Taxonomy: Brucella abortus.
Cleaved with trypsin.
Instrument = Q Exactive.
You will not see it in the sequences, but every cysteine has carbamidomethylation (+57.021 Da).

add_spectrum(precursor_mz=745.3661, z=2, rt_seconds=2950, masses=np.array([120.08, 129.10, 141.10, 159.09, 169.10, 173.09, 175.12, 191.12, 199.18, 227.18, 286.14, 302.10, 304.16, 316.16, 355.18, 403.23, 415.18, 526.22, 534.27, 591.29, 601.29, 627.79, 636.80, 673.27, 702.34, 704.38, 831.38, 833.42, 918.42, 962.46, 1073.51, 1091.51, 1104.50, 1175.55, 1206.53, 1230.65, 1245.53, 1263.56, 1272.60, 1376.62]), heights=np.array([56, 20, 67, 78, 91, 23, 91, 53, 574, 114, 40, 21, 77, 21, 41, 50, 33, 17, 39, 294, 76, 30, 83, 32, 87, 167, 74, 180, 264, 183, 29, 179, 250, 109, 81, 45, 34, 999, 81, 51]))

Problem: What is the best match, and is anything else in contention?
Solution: LIGDEEEIGMVER
Confidence: 99%

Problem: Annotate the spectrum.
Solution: 175.12 is y1; 304.16 is y2; 403.23 is y3; 534.27 is y4; 591.29 is y5; 704.38 is y6; 833.42 is y7; 962.46 is y8; 1091.51 is y9; 1206.53 is y10; 1263.56 is y11; 227.18 is b2; 1245.53 is y11-H2O; 199.18 is a2; 286.14 is int(IGD); 302.10 is int(GDE); 415.18 is int(IGDE)
Likely also present: AFPAWSETPAEER [z=2] - 316.16 is b3; 601.29 is y5; 702.34 is y6; 831.38 is y7; 918.42 is y8; 1104.50 is y9; 1272.60 is y11